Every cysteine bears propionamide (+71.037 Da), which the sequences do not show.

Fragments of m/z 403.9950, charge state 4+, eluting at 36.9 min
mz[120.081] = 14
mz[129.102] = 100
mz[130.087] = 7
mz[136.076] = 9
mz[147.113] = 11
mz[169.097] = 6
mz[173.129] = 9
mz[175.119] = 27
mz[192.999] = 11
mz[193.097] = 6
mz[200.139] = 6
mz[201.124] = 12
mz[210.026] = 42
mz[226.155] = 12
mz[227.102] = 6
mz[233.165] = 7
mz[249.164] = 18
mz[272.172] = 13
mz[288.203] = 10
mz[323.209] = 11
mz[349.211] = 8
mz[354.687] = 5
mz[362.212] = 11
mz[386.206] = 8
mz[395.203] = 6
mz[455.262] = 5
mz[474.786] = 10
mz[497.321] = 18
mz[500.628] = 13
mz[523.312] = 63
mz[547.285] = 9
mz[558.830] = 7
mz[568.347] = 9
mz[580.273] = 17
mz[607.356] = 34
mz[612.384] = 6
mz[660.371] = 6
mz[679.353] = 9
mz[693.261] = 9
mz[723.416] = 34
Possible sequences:
  LSAKPAPPKPEPKPR (prob. 85%)
  another sequence or form (prob. 15%)
Modifications: none
Molecular formula: C74H125N21O19
Monoisotopic mass: 1611.9461 Da
Intensity explained: 53%
Bonds covered: 9 of 14
Order not fixed by the main ion series: A3-A6, P8-K9, P10-E11
Labelled peaks: 169.097 = int(PA); 173.129 = a2; 175.119 = y1; 200.139 = int(AK); 201.124 = b2; 226.155 = int(KP); 227.102 = int(PE); 249.164 = y4^2+; 272.172 = y2; 323.209 = int(PPK); 349.211 = y9^3+; 362.212 = y6^2+; 474.786 = y8^2+; 497.321 = y4; 500.628 = y14^3+; 523.312 = y9^2+; 558.830 = b11^2+; 568.347 = b6; 607.356 = b12^2+; 723.416 = y6

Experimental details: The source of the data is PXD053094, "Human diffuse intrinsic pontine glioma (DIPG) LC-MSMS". Organism(s): Homo sapiens. Experimental condition: material: anti-Flag immunoprecipitate from whole-cell lysate; extract: Flag affinity pull-down, SDS-PAGE gel bands. The peptides result from digestion with trypsin. How were the spectra acquired? On Q Exactive HF, using HCD.